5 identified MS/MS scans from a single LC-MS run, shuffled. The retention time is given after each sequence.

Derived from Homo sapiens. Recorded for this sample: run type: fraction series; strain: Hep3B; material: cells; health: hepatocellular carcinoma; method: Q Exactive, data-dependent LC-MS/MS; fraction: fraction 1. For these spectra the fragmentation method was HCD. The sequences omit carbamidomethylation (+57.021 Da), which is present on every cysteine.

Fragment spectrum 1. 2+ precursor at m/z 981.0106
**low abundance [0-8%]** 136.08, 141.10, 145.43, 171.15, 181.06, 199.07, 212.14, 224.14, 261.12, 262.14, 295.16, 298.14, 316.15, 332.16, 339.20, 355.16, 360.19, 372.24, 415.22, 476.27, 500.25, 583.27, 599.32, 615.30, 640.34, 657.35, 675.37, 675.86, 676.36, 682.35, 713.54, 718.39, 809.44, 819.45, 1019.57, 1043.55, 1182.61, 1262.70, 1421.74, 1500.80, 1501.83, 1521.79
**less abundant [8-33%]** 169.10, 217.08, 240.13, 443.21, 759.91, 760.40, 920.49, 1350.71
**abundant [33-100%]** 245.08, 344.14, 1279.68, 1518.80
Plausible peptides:
1. DEVVPAAPYVTTLETLDK: very high
Ion assignments: 136.08 is imm(Y), 141.10 is int(PA-CO), 169.10 is int(PA), 217.08 is a2, 240.13 is int(PAA), 245.08 is b2, 261.12 is int(PY), 262.14 is y2, 316.15 is a3, 332.16 is int(APY), 339.20 is int(VPAA), 344.14 is b3, 360.19 is int(PYV), 443.21 is b4, 476.27 is y4, 500.25 is int(PAAPY), 640.34 is y11++, 675.86 is y12++, 676.36 is y12++ isotope, 682.35 is b7, 718.39 is y6, 759.91 is y14++, 760.40 is y14++ isotope, 809.44 is y15++, 819.45 is y7, 920.49 is y8, 1019.57 is y9, 1182.61 is y10, 1279.68 is y11, 1350.71 is y12, 1421.74 is y13, 1500.80 is y14-H2O, 1518.80 is y14
tR = 45.6 min

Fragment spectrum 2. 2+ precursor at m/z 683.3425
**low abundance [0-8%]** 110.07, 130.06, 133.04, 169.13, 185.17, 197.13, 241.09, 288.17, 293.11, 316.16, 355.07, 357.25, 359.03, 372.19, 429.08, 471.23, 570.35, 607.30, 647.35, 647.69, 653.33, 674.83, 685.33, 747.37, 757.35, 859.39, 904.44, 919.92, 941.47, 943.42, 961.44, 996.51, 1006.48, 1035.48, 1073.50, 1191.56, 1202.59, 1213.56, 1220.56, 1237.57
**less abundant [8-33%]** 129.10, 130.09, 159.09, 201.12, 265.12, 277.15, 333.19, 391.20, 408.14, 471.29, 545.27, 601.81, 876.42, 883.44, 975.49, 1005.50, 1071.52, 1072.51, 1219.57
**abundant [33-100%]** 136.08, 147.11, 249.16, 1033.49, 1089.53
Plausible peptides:
1. YINVEREEWK: very high
Ion assignments: 129.10 is y1-H2O, 130.09 is y1-NH3, 136.08 is imm(Y), 147.11 is y1, 159.09 is imm(W), 249.16 is a2, 277.15 is b2, 316.16 is y2-NH3, 333.19 is y2, 391.20 is b3, 545.27 is y8++, 601.81 is y9++, 674.83 is precursor-NH3++, 859.39 is y6-NH3, 876.42 is y6, 975.49 is y7, 1005.50 is a8, 1033.49 is b8, 1071.52 is y8-H2O, 1072.51 is y8-NH3, 1089.53 is y8, 1219.57 is b9
tR = 22.9 min

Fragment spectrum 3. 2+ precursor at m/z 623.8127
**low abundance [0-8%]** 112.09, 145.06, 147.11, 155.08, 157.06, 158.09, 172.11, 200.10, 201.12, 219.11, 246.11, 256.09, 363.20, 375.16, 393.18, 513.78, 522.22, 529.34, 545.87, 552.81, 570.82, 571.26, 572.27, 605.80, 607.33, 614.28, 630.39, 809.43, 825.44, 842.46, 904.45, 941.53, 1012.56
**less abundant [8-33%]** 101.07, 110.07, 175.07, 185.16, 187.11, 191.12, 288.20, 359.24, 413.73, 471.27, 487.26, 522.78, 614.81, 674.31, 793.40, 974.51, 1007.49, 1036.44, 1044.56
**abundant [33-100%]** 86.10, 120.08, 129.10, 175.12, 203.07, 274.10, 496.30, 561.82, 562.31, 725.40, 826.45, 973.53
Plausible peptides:
1. SDAFTTQHALR: very high
Ion assignments: 86.10 is imm(L/I), 101.07 is imm(Q), 110.07 is imm(H), 112.09 is imm(R-NH3), 120.08 is imm(F), 158.09 is y1-NH3, 175.07 is a2, 175.12 is y1, 191.12 is int(AF-CO), 203.07 is b2, 219.11 is int(AF), 246.11 is a3, 256.09 is b3-H2O, 274.10 is b3, 288.20 is y2, 359.24 is y3, 363.20 is y6++, 413.73 is y7++, 487.26 is y8++, 496.30 is y4, 513.78 is y9-H2O++, 522.22 is b5, 522.78 is y9++, 607.33 is y5-NH3, 614.81 is precursor-H2O++, 725.40 is y6, 809.43 is y7-NH3, 826.45 is y7, 973.53 is y8, 1044.56 is y9
tR = 16.8 min

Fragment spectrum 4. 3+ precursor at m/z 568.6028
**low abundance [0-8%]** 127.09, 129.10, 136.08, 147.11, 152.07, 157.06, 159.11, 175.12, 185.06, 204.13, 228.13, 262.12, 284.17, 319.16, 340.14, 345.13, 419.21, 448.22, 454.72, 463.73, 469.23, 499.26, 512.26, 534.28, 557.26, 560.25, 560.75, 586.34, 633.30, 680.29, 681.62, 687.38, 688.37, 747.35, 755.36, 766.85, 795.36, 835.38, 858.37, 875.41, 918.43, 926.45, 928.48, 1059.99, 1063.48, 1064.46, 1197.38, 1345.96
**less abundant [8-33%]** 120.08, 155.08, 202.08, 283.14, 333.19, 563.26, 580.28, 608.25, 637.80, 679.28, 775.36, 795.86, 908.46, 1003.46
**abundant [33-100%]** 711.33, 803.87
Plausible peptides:
1. PGQFDRPAGVACDASR: very high
Ion assignments: 120.08 is imm(F), 127.09 is a2, 155.08 is b2, 175.12 is y1, 228.13 is int(AGV), 283.14 is b3, 333.19 is y3, 340.14 is y6++, 419.21 is int(FDR), 448.22 is y4, 454.72 is b9-H2O++, 463.73 is b9++, 580.28 is y11++, 608.25 is y5, 637.80 is y12++, 679.28 is y6, 711.33 is y13++, 766.85 is y14-NH3++, 775.36 is y14++, 795.36 is y15-NH3++, 795.86 is y15-NH3++ isotope, 803.87 is y15++, 835.38 is y8, 926.45 is b9, 1003.46 is y10
tR = 17.1 min

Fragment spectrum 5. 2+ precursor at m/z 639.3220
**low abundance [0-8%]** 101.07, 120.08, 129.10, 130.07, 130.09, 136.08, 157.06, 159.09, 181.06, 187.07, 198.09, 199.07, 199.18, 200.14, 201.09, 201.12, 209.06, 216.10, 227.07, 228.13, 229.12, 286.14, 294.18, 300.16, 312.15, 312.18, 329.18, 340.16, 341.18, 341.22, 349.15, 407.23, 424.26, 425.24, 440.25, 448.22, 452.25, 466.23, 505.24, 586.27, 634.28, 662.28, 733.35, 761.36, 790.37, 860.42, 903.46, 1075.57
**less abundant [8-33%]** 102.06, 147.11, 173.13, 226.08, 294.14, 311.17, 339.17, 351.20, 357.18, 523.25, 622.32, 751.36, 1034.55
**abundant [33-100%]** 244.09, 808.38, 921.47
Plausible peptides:
1. ENILGEVGDGFK: very high
Ion assignments: 102.06 is a1, 120.08 is imm(F), 129.10 is y1-H2O, 130.09 is y1-NH3, 147.11 is y1, 187.07 is int(GE), 200.14 is int(NI-CO), 201.12 is int(EV-CO), 216.10 is a2, 226.08 is b2-H2O, 227.07 is b2-NH3, 228.13 is int(NI), 229.12 is int(EV), 244.09 is b2, 286.14 is int(GEV), 294.18 is y2, 300.16 is int(LGE), 329.18 is a3, 339.17 is b3-H2O, 341.22 is int(NIL), 351.20 is y3, 357.18 is b3, 448.22 is y4-H2O, 452.25 is b4-H2O, 466.23 is y4, 505.24 is y5-H2O, 523.25 is y5, 622.32 is y6, 733.35 is y7-H2O, 751.36 is y7, 790.37 is y8-H2O, 808.38 is y8, 903.46 is y9-H2O, 921.47 is y9, 1034.55 is y10
tR = 38.3 min